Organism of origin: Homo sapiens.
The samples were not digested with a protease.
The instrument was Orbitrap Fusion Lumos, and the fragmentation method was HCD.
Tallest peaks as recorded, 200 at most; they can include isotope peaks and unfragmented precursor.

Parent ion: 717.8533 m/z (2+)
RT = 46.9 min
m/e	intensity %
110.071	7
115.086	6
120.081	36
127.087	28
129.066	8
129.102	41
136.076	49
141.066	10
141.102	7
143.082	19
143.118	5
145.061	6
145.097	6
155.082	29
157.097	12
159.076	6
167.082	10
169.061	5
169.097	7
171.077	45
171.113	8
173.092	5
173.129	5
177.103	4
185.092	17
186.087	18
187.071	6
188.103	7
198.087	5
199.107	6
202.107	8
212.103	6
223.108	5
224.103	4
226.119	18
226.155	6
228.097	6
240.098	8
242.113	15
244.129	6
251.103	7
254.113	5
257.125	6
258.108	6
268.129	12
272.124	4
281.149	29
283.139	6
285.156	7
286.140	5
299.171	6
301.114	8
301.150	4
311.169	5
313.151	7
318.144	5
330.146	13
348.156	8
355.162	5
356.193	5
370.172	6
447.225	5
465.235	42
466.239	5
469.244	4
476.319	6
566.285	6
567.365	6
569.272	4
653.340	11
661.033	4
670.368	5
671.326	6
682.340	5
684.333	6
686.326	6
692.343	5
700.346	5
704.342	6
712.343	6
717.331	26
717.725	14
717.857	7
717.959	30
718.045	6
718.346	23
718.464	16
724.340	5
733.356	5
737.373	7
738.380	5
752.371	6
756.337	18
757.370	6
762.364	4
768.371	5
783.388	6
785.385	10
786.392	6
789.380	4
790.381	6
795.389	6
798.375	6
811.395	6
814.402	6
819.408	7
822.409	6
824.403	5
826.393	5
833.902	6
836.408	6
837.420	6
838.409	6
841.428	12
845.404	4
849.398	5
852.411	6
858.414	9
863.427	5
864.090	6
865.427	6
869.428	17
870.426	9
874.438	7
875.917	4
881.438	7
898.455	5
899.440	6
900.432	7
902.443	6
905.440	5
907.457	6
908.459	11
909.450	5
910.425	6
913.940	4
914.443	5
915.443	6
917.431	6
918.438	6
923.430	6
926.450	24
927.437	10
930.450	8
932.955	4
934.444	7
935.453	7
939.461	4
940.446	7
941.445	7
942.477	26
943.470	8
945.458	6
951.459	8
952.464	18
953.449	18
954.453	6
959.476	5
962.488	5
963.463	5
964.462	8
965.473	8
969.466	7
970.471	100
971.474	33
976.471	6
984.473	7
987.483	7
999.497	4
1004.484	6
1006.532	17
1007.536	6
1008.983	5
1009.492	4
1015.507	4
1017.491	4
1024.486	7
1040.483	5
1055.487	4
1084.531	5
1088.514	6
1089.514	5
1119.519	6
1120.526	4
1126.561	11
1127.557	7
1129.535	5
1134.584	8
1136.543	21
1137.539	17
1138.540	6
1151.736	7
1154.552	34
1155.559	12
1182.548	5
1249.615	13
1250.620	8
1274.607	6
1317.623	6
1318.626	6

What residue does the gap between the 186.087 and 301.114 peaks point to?
A gap of 115.027 fits aspartate (D), residue mass 115.027.

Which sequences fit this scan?
1. ANDQGNRITPSYV (confidence 99%)

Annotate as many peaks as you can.
b(9) = 970.471 | Y immonium = 136.076 | y(4) = 465.235 | b(11) = 1154.552 | b(9) 13C = 971.474 | y(2) = 281.149 | a(9) = 942.477 | b(11)-H2O = 1136.543 | b(9)-NH3 = 953.449 | b(9)-H2O = 952.464 | b(2) = 186.087 | b(7) = 756.337 | b(11)-H2O 13C = 1137.539 | b(8) = 869.428 | y(9) = 1006.532 | y(11) = 1249.615 | PSY-H2O internal = 330.146 | b(11) 13C = 1155.559 | TPS-H2O internal = 268.129 | a(8) = 841.428 | a(11) = 1126.561 | b(8) 13C = 870.426 | PSY internal = 348.156 | b(3) = 301.114 | y(10) = 1134.584 | y(11) 13C = 1250.620 | a(11) 13C = 1127.557 | y(9) 13C = 1007.536 | b(12) = 1317.623 | b(9)-NH3 13C = 954.453 | b(11)-H2O 13C2 = 1138.540 | y(5) = 566.285 | b(12) 13C = 1318.626 | TPS internal = 286.140 | b(2)-NH3 = 169.061 | y(4) 13C = 466.239 | y(4)-H2O = 447.225 | y(12)²⁺ = 682.340 | b(11)-NH3²⁺ = 569.272

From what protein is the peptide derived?
Endoplasmic reticulum chaperone BiP (HSPA5, P11021), residues 54 to 66.